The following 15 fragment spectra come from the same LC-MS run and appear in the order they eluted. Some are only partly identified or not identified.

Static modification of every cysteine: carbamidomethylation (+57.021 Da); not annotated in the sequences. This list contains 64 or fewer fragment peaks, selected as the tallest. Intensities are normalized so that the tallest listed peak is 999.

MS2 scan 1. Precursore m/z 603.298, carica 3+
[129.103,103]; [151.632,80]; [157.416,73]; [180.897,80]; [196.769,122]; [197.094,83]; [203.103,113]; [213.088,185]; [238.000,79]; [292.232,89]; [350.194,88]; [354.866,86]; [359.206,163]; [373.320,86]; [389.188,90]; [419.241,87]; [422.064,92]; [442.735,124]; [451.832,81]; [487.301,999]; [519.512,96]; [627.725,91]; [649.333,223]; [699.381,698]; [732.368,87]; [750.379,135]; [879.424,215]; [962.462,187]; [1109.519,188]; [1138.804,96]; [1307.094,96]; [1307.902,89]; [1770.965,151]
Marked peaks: y4 (487.301) | y6 +PD (699.381) | y6^2 (350.194) | b3 +RYV (419.241) | b5 +TE (649.333) | b6 +T (750.379) | b7 +E (879.424) | b9 +TE (1109.519) | y1-18 (129.103) | b6-18 (732.368) | b8-18 (962.462) | internal PD (213.088)
Match: RYVTETETEPDPSRK
Chance of being right: 90%
Other possibilities: none
Molecular formula: C76H122N22O29; Precursor neutral mass: 1806.872 Da

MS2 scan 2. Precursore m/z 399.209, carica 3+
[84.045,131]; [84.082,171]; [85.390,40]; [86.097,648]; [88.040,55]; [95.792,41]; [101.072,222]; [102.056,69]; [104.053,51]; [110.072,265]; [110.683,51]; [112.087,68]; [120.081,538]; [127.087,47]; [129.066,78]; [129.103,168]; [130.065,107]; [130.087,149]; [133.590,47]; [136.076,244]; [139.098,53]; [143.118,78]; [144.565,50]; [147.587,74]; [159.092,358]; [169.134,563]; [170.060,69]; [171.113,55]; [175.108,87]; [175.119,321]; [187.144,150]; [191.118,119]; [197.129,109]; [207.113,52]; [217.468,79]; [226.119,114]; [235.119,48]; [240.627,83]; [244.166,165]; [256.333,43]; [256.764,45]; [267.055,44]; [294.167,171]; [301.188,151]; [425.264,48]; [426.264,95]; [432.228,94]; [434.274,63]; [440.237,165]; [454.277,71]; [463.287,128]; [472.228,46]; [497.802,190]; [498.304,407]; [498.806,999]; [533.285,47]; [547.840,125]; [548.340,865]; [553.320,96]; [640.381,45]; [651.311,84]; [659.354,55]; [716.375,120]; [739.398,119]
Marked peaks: y2 +PK (244.166) | y3 +G (301.188) | y4 +M (432.228) | y7 +GGI (659.354) | y8 +G (716.375) | b2 +RH (294.167) | b2^2 (147.587) | b3^2 +W (240.627) | b6 +GGG (651.311) | y1-18 (129.103) | y1-17 (130.087) | imm K-17 (84.082) | imm L/I (86.097) | imm M (104.053) | imm H (110.072) | imm R-17 (112.087) | imm W (159.092)
Match: RHWGGGIMGPK
Chance of being right: 99%
Other possibilities: none
Molecular formula: C53H82N18O12S; Precursor neutral mass: 1194.605 Da

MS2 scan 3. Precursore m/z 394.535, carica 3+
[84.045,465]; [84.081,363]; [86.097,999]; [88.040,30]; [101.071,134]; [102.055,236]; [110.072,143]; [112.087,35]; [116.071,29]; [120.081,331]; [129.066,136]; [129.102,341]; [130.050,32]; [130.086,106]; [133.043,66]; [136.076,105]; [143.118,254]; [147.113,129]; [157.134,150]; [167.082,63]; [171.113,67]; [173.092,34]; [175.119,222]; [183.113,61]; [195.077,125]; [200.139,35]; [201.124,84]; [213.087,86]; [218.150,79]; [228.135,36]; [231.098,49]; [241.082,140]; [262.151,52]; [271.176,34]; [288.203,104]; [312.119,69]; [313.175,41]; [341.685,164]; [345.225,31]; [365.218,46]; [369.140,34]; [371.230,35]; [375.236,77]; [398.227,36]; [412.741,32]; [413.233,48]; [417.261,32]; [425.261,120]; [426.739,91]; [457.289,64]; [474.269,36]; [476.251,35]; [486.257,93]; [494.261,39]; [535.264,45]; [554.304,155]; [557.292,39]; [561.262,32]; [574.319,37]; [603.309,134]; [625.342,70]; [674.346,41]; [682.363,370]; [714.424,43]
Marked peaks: y1 +R (175.119) | y2 +L (288.203) | y3 +H (425.261) | y4 +E (554.304) | y5 +A (625.342) | y5^2 (313.175) | y6 +G (682.363) | y6^2 (341.685) | y7^2 +L (398.227) | y8^2 +G (426.739) | y2-17 (271.176) | b2-18 (241.082) | b3-18 (312.119) | b4-18 (369.140) | a1 (102.055) | a2 (231.098) | internal AG-28 (101.071) | internal AG (129.066) | internal GL-28 (143.118) | internal GL (171.113) | internal GLG (228.135) | imm E-18 (84.045) | imm L/I (86.097) | imm H (110.072) | imm R-17 (112.087)
Match: EEAGLGAEHLR
Chance of being right: 99%
Other possibilities: none
Molecular formula: C49H80N16O18; Precursor neutral mass: 1180.583 Da

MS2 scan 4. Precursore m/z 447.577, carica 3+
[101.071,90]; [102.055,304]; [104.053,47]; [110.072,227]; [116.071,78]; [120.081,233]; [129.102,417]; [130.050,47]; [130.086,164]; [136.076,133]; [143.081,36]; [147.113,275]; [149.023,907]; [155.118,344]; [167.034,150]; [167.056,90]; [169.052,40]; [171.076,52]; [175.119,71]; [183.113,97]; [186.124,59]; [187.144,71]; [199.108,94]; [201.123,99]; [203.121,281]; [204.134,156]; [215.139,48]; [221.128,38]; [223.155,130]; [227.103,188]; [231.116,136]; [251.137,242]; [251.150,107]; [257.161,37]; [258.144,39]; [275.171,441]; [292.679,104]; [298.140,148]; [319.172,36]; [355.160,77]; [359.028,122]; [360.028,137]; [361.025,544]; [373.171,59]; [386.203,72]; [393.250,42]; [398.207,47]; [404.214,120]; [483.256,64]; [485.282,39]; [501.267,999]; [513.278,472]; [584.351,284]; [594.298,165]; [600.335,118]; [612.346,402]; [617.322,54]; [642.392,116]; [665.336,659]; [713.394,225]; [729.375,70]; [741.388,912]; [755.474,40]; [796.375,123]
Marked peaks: y1 +K (147.113) | y2 +G (204.134) | y3 +A (275.171) | y4 +E (404.214) | y5 +P (501.267) | y5^2 (251.137) | y6 +V (600.335) | y7 +E (729.375) | b5 (513.278) | b6 +V (612.346) | b7 +E (741.388) | y1-18 (129.102) | y1-17 (130.086) | y2-18 (186.124) | y3-18 (257.161) | y3-17 (258.144) | y4-18 (386.203) | y5-18 (483.256) | a5 (485.282) | a6 (584.351) | a7 (713.394) | internal PEA (298.140) | internal PEAG (355.160) | imm E (102.055)
Match: LRDAGVEVPEAGK
Chance of being right: 99%
Other possibilities: none
Molecular formula: C57H97N17O20; Precursor neutral mass: 1339.709 Da

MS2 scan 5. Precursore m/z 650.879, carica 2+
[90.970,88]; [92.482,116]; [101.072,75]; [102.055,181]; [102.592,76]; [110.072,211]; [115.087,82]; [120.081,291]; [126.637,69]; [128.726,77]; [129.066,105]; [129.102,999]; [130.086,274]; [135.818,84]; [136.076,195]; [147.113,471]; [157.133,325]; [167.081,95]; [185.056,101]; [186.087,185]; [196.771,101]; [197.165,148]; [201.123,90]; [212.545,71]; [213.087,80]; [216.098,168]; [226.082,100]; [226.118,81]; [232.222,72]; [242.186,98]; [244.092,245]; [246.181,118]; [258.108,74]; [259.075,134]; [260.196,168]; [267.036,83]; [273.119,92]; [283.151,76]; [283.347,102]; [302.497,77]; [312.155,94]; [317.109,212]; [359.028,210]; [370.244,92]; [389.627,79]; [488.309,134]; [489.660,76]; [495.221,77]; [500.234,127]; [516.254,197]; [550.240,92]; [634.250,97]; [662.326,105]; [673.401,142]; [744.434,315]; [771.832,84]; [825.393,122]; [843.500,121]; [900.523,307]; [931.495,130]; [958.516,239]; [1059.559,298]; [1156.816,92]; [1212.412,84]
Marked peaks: y1 +K (147.113) | y2 +V (246.181) | y8 (931.495) | y9 +Q (1059.559) | b2 +KL (242.186) | b3 +Q (370.244) | y1-18 (129.102) | y1-17 (130.086) | imm Q (101.072) | imm E (102.055)
Match: KLQEEILNSVK
Chance of being right: 90%
Other possibilities: none
Molecular formula: C57H101N15O19; Precursor neutral mass: 1299.743 Da

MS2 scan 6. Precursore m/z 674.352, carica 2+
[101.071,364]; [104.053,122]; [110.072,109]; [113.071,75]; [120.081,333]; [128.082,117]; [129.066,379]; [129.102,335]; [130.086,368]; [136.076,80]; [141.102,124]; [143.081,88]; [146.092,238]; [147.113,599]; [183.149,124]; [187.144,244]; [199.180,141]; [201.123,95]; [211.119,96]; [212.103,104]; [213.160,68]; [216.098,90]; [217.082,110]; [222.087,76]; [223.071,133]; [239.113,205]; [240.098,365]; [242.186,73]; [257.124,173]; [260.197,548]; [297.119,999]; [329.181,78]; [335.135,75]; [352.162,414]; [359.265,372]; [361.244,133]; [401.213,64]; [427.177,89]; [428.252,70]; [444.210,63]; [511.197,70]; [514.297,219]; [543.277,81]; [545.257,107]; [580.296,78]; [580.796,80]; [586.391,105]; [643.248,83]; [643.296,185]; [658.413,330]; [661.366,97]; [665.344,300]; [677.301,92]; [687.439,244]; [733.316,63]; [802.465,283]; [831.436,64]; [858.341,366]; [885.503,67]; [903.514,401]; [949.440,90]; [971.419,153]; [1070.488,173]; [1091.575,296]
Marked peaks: y1 +K (147.113) | y2 +I (260.197) | y3 +V (359.265) | y5 +NI (586.391) | y6 +T (687.439) | y7 +D (802.465) | y8 +T (903.514) | y10 +GM (1091.575) | b2 +QQ (257.124) | y1-18 (129.102) | y1-17 (130.086) | y2-18 (242.186) | y8-18 (885.503) | b2-18 (239.113) | b2-17 (240.098) | b3-17 (297.119) | b4-18 (427.177) | b6-18 (643.248) | b8-18 (858.341) | b9-18 (971.419) | b10-18 (1070.488) | a1 (101.071) | precursor-18^2 (665.344) | internal IV (213.160) | internal TN (216.098) | internal TD (217.082) | internal TNI (329.181) | internal TNIV (428.252) | internal DTNI (444.210) | imm M (104.053)
Match: QQGMTDTNIVIK
Chance of being right: 99%
Other possibilities: none
Molecular formula: C56H98N16O20S; Precursor neutral mass: 1346.689 Da

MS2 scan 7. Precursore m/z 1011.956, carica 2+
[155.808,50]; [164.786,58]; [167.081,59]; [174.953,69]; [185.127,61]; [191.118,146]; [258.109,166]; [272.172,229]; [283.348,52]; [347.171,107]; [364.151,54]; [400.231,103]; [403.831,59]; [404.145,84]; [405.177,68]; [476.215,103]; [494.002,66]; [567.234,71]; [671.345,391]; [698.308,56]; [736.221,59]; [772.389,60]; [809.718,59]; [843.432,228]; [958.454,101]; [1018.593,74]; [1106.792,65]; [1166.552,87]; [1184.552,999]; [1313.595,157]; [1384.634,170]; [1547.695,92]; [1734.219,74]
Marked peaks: y3 +PQR (400.231) | y6 +PSS (671.345) | y7 +T (772.389) | y8 +A (843.432) | y9 +D (958.454) | y11 +PE (1184.552) | y12 +E (1313.595) | y13 +A (1384.634) | y14 +Y (1547.695) | b3 +AFQ (347.171) | b4 +E (476.215) | y11-18 (1166.552) | a2 (191.118) | internal QE (258.109) | internal EYA (364.151) | internal FQE (405.177)
Match: AFQEYAEPEDATPSSPQR
Chance of being right: 98%
Other possibilities: none
Molecular formula: C87H127N23O33; Precursor neutral mass: 2021.897 Da

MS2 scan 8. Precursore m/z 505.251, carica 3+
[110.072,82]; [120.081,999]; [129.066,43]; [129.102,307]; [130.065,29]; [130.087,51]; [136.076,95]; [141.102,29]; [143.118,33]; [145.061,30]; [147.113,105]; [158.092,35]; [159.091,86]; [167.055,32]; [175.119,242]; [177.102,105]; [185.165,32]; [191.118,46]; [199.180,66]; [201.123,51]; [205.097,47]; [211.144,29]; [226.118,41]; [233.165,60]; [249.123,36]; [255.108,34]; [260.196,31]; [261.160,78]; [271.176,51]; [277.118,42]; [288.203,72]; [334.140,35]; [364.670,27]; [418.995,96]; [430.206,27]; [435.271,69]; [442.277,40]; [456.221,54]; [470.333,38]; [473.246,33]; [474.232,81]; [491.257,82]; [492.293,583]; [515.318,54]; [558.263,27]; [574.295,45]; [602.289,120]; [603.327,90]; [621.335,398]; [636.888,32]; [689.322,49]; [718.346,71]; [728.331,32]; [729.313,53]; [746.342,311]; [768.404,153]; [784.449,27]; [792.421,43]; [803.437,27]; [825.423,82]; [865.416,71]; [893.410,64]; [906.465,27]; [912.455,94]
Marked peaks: y1 +K (147.113) | b7 (803.437) | y1-18 (129.102) | y1-17 (130.087) | b3-18^2 (141.102) | imm F (120.081)
Match: KIGM(+15.99)PFLECSTSK
Chance of being right: 50%
Other possibilities: QSKSADAGFAVFER with an M+1 precursor [5%]
Precursor neutral mass: 1512.731 Da

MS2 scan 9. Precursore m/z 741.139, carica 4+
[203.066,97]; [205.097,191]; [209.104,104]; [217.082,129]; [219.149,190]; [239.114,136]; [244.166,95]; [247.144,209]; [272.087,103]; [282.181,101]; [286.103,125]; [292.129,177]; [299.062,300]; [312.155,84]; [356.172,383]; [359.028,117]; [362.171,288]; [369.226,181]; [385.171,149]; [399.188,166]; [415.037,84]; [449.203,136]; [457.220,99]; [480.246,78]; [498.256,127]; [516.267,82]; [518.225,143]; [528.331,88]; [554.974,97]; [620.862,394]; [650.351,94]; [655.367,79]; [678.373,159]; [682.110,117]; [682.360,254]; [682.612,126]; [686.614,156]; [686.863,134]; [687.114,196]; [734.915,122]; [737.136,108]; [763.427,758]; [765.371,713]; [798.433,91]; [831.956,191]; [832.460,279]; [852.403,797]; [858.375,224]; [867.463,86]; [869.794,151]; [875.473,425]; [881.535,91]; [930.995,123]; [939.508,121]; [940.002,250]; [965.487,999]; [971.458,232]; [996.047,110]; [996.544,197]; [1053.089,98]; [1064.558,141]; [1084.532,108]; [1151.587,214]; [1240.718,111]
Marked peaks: y3 +PPR (369.226) | y11 (1240.718) | y11^2 (620.862) | y12^2 +D (678.373) | y13^2 +I (734.915) | y14^2 +G (763.427) | y15^2 +H (831.956) | y15^3 (554.974) | y16^2 +S (875.473) | y17^2 +Q (939.508) | y18^2 +L (996.047) | y25^4 (686.614) | b3 +FAH (356.172) | b4 +T (457.220) | b8 (858.375) | b9 +L (971.458) | b10 +L (1084.532) | y5-17 (655.367) | y7-17 (881.535) | y17-17^2 (930.995) | b7-18^2 (385.171) | b16-18^2 (852.403) | y25^4 iso1 (686.863) | y25^4 iso2 (687.114) | y15^2 iso1 (832.460) | y17^2 iso1 (940.002) | y18^2 iso1 (996.544)
Match: FAHTNSEALLQSHGIDGEGVILFRPPR
Chance of being right: 90%
Other possibilities: none
Molecular formula: C132H205N39O39; Precursor neutral mass: 2960.527 Da

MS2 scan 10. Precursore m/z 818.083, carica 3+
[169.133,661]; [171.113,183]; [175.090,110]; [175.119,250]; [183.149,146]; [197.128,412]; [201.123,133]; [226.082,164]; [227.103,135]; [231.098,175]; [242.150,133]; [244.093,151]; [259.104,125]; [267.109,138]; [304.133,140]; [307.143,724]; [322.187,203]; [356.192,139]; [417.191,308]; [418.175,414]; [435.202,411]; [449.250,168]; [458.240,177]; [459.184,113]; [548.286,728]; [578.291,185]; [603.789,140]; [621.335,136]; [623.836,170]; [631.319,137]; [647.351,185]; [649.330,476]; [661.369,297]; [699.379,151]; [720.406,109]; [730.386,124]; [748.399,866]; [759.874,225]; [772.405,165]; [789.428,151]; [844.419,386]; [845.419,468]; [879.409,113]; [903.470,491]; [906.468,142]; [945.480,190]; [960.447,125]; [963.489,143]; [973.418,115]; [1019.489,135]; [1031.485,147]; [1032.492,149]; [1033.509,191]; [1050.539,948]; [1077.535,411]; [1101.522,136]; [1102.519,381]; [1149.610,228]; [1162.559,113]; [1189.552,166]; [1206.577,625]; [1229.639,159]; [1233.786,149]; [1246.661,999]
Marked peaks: y2 +CK (307.143) | y3 +Q (435.202) | y4 +L (548.286) | y5 +L (661.369) | y6 +Q (789.428) | y7 +N (903.470) | y8 +F (1050.539) | y9 +V (1149.610) | y10 +P (1246.661) | y10^2 (623.836) | b4 (449.250) | b5 +E (578.291) | b6 +A (649.330) | b7 +V (748.399) | b9 +AS (906.468) | b10 +G (963.489) | b11 +N (1077.535) | b12 +E (1206.577) | b12^2 (603.789) | y3-18 (417.191) | y3-17 (418.175) | y6-17 (772.405) | y8-17 (1033.509) | y10-17 (1229.639) | b6-18 (631.319) | b7-18 (730.386) | b10-18 (945.480) | b12-17 (1189.552) | a2 (171.113) | a6 (621.335) | a7 (720.406) | internal PV-28 (169.133) | internal PV (197.128) | internal NE-18 (226.082) | internal EP (227.103) | internal QL (242.150) | internal NE (244.093) | internal SGN (259.104) | internal HE (267.109) | internal NQL (356.192) | internal PVFN (458.240) | internal PLHEAV (647.351) | internal PVFNQL (699.379)
Match: TPLHEAVASGNEPVFNQLLQCK
Chance of being right: 99%
Other possibilities: none
Molecular formula: C107H170N30O34S; Precursor neutral mass: 2451.227 Da

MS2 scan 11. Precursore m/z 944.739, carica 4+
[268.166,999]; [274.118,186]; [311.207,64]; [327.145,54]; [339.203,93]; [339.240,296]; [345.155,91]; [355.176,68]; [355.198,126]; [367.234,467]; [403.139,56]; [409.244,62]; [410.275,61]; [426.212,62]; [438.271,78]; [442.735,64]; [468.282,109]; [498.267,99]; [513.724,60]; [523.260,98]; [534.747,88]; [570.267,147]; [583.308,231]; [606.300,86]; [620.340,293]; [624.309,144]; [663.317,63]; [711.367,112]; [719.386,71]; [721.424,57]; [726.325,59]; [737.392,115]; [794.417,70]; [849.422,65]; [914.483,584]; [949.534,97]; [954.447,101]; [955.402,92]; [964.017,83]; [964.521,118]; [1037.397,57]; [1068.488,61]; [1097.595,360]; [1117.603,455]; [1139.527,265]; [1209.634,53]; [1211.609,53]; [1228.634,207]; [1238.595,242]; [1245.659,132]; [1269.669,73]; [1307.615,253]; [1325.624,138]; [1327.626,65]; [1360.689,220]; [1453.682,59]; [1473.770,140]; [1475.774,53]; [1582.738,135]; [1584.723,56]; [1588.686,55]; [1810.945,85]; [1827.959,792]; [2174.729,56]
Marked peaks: y3 +YVK (409.244) | y5 +PN (620.340) | y10 (1117.603) | y11 +Q (1245.659) | y12 +D (1360.689) | y13 +I (1473.770) | y17 (1827.959) | y17^2 (914.483) | y18^2 +V (964.017) | y21^2 +PAV (1097.595) | y24^2 +SWA (1269.669) | b5 (523.260) | b6 +T (624.309) | b7 +I (737.392) | b8 +G (794.417) | b9 +C (954.447) | b10 +N (1068.488) | b10^2 (534.747) | b11 +A (1139.527) | b11^2 (570.267) | b12 +V (1238.595) | b13 +S (1325.624) | b13^2 (663.317) | b15 +WA (1582.738) | y11-17 (1228.634) | y17-17 (1810.945) | b6-18 (606.300) | b7-18 (719.386) | b13-18 (1307.615) | internal PAV (268.166) | internal SW (274.118) | internal SWA-18 (327.145) | internal APAV (339.203) | internal SWA (345.155) | internal WAP (355.176) | internal PGSL (355.198) | internal PAVV (367.234) | internal GCNA (403.139) | internal WAPA (426.212) | internal PGSLI (468.282) | internal PSGQK (498.267) | internal PGSLID (583.308) | y18^2 iso1 (964.521)
Match: ISNAHTIGCNAVSWAPAVVPGSLIDQPSGQKPNYVK
Chance of being right: 99%
Other possibilities: none
Molecular formula: C167H263N47O51S; Precursor neutral mass: 3774.927 Da

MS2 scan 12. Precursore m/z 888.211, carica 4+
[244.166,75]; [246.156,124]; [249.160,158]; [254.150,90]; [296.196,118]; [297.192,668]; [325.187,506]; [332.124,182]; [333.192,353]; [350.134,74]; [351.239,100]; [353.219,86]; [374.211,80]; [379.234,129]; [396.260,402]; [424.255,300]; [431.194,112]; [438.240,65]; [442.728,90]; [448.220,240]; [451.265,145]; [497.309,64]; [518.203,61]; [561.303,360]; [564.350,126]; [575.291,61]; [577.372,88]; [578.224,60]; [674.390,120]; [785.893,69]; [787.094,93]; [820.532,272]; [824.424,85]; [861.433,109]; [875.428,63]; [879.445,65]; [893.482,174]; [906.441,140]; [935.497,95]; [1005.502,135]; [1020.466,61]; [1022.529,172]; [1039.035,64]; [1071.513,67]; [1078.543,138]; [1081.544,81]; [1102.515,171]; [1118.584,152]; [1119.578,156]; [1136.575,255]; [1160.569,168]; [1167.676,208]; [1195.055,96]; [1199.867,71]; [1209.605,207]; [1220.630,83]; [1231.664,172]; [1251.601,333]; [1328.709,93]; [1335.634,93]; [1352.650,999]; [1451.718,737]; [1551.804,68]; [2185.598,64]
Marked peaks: y8 (906.441) | y9 +V (1005.502) | y10 +L (1118.584) | b4 (451.265) | b5 +I (564.350) | b9 (893.482) | b11 +MG (1081.544) | b13 +AG (1209.605) | b8-18^2 (374.211) | b9-18^2 (438.240) | y10 iso1 (1119.578)
Match: HVTIIGSGQMGAGIAQVAASTGHSVTLVDTSDDILK
Chance of being right: 60%
Other possibilities: none
Precursor neutral mass: 3548.815 Da

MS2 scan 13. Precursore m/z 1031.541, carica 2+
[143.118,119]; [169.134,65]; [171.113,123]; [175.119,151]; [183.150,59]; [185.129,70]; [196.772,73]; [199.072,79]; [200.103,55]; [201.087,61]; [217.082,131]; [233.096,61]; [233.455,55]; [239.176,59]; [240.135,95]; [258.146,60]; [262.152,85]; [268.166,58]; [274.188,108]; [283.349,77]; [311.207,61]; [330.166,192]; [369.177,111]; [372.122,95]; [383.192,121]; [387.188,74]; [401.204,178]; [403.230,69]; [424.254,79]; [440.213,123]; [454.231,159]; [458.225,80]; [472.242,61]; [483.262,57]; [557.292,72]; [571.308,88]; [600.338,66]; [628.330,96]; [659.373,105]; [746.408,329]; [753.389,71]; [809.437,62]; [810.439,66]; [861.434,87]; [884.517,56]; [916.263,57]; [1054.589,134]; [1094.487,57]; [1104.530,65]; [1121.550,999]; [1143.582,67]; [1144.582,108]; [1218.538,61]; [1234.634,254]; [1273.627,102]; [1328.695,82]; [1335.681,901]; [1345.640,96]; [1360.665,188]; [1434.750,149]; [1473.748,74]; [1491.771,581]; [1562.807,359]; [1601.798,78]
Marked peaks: y1 +R (175.119) | y2 +V (274.188) | y3 +E (403.230) | y6 +TLE (746.408) | y7 +D (861.434) | y9 +PY (1121.550) | y10 +L (1234.634) | y11 +T (1335.681) | y12 +V (1434.750) | y13 +G (1491.771) | y14 +A (1562.807) | b2 +AV (171.113) | b3 +S (258.146) | b4 +E (387.188) | b6 +LA (571.308) | b7 +G (628.330) | y9-17 (1104.530) | y13-18 (1473.748) | b3-18 (240.135) | b4-18 (369.177) | b9-18 (810.439) | a2 (143.118) | a7 (600.338) | internal LA (185.129) | internal SE-18 (199.072) | internal SE (217.082) | internal SEL (330.166) | internal SELA (401.204)
Match: AVSELAGVTLPYDTLEEVR
Chance of being right: 99%
Other possibilities: none
Molecular formula: C91H148N22O32; Precursor neutral mass: 2061.067 Da

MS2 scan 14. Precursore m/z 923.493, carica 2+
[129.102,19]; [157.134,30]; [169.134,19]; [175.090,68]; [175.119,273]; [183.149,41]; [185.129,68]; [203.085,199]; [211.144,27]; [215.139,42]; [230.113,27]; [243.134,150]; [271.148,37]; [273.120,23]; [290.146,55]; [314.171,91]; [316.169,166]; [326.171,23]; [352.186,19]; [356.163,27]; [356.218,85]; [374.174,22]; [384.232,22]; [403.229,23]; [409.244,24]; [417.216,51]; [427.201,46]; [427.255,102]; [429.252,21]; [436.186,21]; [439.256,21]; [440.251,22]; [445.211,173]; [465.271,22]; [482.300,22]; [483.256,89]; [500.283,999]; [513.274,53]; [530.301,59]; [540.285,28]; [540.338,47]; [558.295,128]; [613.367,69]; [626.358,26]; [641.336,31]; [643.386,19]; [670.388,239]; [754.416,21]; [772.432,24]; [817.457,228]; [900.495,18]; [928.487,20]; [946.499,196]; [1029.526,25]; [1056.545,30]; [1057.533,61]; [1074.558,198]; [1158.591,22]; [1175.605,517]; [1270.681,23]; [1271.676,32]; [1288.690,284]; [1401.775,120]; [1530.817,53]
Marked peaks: y1 +R (175.119) | y2 +D (290.146) | y3 +I (403.229) | y4 +P (500.283) | y5 +I (613.367) | y6 +G (670.388) | y7 +F (817.457) | y8 +E (946.499) | y9 +Q (1074.558) | y10 +T (1175.605) | y11 +L (1288.690) | y12 +L (1401.775) | y13 +E (1530.817) | b2 +MA (203.085) | b3 +L (316.169) | b4 +E (445.211) | b5 +L (558.295) | b7 +LT (772.432) | b9 +QE (1029.526) | y2-17 (273.120) | y4-17 (483.256) | y8-18 (928.487) | y9-18 (1056.545) | y9-17 (1057.533) | y11-18 (1270.681) | b4-18 (427.201) | b5-18 (540.285) | b7-18 (754.416) | b10-18 (1158.591) | a2 (175.090) | a4 (417.216) | a5 (530.301) | internal AL-28 (157.134) | internal IP-28 (183.149) | internal AL (185.129) | internal IP (211.144) | internal LT (215.139) | internal TQ (230.113) | internal LE (243.134) | internal ALE (314.171) | internal PID (326.171) | internal LEL (356.218) | internal ALEL (427.255) | internal IPID (439.256) | y11-18 iso1 (1271.676)
Match: MALELLTQEFGIPIDR
Chance of being right: 99%
Other possibilities: none
Molecular formula: C83H136N20O25S; Precursor neutral mass: 1844.971 Da

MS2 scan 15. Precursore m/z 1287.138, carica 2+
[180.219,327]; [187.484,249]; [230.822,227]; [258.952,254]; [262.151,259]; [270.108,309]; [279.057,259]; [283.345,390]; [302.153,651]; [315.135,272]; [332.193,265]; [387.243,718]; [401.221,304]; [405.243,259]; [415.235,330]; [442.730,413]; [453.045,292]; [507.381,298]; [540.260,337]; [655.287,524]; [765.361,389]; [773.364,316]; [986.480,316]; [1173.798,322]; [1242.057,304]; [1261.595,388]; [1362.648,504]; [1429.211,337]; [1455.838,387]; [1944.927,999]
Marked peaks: y2 +SR (262.151) | y4 +FM (540.260) | y5 +D (655.287) | y8 +AFI (986.480) | y10 +FQ (1261.595) | y11 +T (1362.648) | y18 (1944.927) | b3 +IMG (302.153) | b4 +I (415.235) | a4 (387.243) | internal MGIV (401.221)
Match: IMGIVDPNGSGAVTFQAFIDFMSR
Chance of being right: 90%
Other possibilities: none
Molecular formula: C115H177N29O34S2; Precursor neutral mass: 2572.261 Da

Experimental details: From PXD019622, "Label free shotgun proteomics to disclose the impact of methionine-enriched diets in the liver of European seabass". Taxonomy: Dicentrarchus labrax. European seabass juveniles were fed plant-based diets with four dietary methionine levels (0.77%, 1%, 1.36% and 1.66% w/w; 1% is the reference diet) for 85 days in triplicate tanks. Liver proteomes of three fish per tank (nine per diet) were compared by label-free shotgun proteomics to assess the hepatic response to methionine supplementation. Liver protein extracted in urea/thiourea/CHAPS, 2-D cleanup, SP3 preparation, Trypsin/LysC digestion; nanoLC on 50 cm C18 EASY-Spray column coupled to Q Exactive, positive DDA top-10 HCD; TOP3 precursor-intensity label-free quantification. Sample conditions: material: liver; time: 85 days of feeding. The protease here was trypsin. What were the spectra measured on? Q Exactive.